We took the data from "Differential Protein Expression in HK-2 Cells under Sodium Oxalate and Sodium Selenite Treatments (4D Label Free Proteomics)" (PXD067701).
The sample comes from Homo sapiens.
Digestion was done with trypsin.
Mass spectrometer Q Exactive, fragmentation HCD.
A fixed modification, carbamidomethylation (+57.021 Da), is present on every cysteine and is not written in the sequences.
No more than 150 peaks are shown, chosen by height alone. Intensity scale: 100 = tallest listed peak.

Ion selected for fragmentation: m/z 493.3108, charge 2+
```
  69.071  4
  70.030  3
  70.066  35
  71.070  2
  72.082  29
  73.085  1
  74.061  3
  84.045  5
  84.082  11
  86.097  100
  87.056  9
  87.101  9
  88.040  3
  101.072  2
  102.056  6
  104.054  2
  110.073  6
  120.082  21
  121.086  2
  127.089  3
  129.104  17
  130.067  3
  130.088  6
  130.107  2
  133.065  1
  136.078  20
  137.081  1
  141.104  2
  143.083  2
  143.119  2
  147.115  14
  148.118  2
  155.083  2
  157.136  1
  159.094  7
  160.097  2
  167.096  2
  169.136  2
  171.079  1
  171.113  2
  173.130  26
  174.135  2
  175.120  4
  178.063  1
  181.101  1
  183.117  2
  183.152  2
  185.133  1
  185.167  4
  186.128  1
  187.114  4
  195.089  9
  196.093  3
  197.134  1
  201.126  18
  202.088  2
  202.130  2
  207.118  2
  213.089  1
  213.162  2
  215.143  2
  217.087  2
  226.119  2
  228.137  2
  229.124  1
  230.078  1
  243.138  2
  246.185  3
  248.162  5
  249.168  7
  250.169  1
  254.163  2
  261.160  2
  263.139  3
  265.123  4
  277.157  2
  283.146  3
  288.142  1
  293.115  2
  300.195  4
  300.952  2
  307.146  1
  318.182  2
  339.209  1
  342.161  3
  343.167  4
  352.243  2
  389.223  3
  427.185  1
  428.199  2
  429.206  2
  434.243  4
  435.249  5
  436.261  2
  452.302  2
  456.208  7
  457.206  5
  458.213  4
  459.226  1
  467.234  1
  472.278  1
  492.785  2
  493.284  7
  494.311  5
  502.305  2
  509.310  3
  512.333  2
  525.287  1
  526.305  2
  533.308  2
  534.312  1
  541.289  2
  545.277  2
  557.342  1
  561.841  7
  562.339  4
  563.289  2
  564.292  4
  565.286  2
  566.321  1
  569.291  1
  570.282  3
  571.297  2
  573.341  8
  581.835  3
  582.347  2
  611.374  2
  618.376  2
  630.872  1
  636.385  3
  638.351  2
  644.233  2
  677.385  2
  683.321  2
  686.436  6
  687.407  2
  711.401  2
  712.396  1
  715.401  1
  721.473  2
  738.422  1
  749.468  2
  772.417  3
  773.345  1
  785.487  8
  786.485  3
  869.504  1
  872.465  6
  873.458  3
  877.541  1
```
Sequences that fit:
#1 SIVIALAGNK, 0.85
Modified residues: none
Precursor error: +10.4 ppm
Explained intensity: 43%
Bonds covered: 8 of 9
Protein's organism: Homo sapiens
Termini: one end was not made by the enzyme
Matched peaks:
imm. V: 72.082
imm. V isotope: 73.085
imm. K-NH3: 84.082
imm. L/I: 86.097
imm. N: 87.056
imm. L/I isotope: 87.101
y1-H2O+: 129.104
y1-NH3+: 130.088
y1-H2O+ isotope: 130.107
y1+: 147.115
y1+ isotope: 148.118
a2+: 173.130
a2+ isotope: 174.135
b2-H2O+: 183.117
b2+: 201.126
b2+ isotope: 202.130
y5-NH3++: 243.138
y2+: 261.160
b3+: 300.195
y3+: 318.182
y4+: 389.223
y5+: 502.305
y6+: 573.341
y7+: 686.436
y8+: 785.487
y8+ isotope: 786.485